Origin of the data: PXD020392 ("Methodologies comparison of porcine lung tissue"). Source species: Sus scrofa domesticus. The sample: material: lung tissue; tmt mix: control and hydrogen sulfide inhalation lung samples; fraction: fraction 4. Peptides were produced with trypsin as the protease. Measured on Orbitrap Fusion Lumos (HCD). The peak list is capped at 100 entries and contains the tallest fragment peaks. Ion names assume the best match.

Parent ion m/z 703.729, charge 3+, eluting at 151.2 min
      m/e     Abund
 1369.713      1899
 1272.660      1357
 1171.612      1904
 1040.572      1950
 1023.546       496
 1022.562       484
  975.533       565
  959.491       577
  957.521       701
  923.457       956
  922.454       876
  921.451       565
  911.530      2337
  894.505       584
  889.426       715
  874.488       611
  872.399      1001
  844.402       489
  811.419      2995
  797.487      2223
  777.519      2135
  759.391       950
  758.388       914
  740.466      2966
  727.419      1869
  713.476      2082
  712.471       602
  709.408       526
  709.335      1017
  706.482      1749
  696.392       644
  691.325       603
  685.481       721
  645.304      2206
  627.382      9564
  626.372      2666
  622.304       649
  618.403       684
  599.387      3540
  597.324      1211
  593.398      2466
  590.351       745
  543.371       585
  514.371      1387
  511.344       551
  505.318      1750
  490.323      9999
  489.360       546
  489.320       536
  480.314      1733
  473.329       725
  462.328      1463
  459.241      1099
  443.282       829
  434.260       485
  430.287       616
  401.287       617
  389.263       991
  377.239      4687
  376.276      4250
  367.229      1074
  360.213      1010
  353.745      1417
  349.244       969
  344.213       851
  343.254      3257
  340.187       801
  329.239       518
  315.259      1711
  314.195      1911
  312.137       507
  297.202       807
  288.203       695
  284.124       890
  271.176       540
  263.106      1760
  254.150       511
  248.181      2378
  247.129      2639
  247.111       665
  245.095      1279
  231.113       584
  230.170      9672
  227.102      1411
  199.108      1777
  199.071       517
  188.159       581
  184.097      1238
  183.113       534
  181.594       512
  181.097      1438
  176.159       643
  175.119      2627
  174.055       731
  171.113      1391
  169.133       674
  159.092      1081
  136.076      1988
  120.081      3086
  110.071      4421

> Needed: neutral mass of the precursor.
Multiplying (m/z − 1.00728) by 3 gives a neutral mass of 2108.165 Da.

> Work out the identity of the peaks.
Imm-H (110.07), Imm-F (120.08), y(1) (175.12), intact tag (230.17), y(2)-NH3 (271.18), int. GPE (284.12), y(2) (288.20), b(3)^2 (314.20), int. PEL (340.19), a(1) (349.24), b(1) (377.24), y(3) (401.29), a(2) (462.33), b(2) (490.32), y(4) (514.37), a(3) (599.39), b(3) (627.38), a(4) (712.47), b(4) (740.47), y(7) (797.49), y(8)-NH3 (894.51), y(8) (911.53), y(9)-H2O (1022.56), y(9)-NH3 (1023.55), y(9) (1040.57), y(10) (1171.61), y(11) (1272.66), b(10) (1369.71)

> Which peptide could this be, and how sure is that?
(tmt)-FLHIPTMENGPELILR
Match confidence: 99%
Another precursor seems to contribute: (tmt)-FGYVDFESAEDLEK(tmt) (3+, m/z 703.03): y(1) (376.28), b(2) (434.26), y(2) (505.32), b(3) (597.32), y(3) (618.40), b(4) (696.39), b(5) (811.42)